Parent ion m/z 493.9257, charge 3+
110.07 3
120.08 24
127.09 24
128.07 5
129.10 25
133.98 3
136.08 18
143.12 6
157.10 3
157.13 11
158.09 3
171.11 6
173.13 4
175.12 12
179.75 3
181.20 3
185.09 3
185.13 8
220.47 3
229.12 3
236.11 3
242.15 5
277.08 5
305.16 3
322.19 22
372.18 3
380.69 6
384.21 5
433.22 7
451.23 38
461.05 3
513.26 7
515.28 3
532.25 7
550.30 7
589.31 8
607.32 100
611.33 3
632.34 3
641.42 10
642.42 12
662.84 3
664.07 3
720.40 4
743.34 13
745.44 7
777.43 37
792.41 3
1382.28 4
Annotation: 175.12 (y1), 322.19 (y2), 451.23 (y3), 550.30 (y4), 607.32 (y5), 720.40 (y6), 777.43 (y7), 185.13 (b2), 532.25 (b5), 380.69 (b7(2+)), 515.28 (b10(2+)), 158.09 (y1-NH3), 305.16 (y2-NH3), 433.22 (y3-H2O), 589.31 (y5-H2O), 743.34 (b7-NH3), 372.18 (b7-NH3(2+)), 157.13 (a2), 129.10 (internal GV-CO), 143.12 (internal GL-CO), 157.10 (internal GV), 171.11 (internal GL), 229.12 (internal VE), 277.08 (internal EM[Oxidation]), 120.08 (immonium F)
Likeliest peptide: LAEM[Oxidation]AK[Carbamyl]GLGVEFR - 90%
Modifications: oxidation on M4 and carbamylation on K6
Formula: C64H106N18O20S
Precursor mass error: +0.1 ppm
Matched intensity: 72%
Cleavages seen: 9 of 12
Stretches of unproven order: L1-A2, E3-A5

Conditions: Sample from Pseudomonas aeruginosa BWHPSA046. The sample: strain: PAO1; material: total cell lysate; extract: streptavidin enrichment of desthiobiotin-clicked proteins. Peptides were generated by digestion with trypsin. Source instrument: Q Exactive Plus. Multiply charged fragments may be listed at their singly charged m/z, since the data were charge-deconvoluted.